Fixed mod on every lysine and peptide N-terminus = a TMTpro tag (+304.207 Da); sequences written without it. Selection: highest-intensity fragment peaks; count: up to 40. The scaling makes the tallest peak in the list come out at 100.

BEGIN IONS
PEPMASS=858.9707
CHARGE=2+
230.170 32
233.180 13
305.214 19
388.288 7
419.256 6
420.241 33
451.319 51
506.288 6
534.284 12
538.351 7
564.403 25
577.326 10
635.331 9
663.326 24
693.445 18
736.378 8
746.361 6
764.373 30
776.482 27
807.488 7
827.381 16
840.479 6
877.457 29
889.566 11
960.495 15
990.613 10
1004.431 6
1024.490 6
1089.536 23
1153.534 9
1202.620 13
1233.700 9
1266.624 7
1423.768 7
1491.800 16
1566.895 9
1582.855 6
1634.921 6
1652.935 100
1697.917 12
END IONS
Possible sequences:
* DNETLM[Oxidation]ELK 0.99
Molecular formula: C61[13C]14H127N13[15N]4O25S
Theoretical neutral mass: 1715.9261 Da
Error: +0.4 ppm
Intensity explained: 61%
Bonds covered: 8 of 8
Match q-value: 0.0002
Source protein: Tropomodulin-3 (Tmod3, Q9JHJ0)
Protein's organism: Mus musculus
Order not shown by the fragments: none
Interpreted peaks: y(1) at 451.319; y(2) at 564.403; y(3) at 693.445; y(4) at 840.479; b(1) at 420.241; b(2) at 534.284; b(3) at 663.326; b(4) at 764.373; b(5) at 877.457; b(6) at 1024.490; b(7) at 1153.534; b(8) at 1266.624; y(4)-CH4SO at 776.482; y(5)-CH4SO at 889.566; y(6)-CH4SO at 990.613; y(8)-CH4SO at 1233.700; b(4)-H2O at 746.361; b(6)-CH4SO at 960.495; b(7)-CH4SO at 1089.536; b(8)-CH4SO at 1202.620; a(2) at 506.288; a(3) at 635.331; a(4) at 736.378; intact tag at 305.214

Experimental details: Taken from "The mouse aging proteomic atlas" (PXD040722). The biological source of the sample is Mus musculus. The sample: strain: C57BL/6J; genotype: wild type; mixed in run: ages 6, 15, 24 and 30 months. Enzyme: trypsin. Run on Orbitrap Fusion Lumos.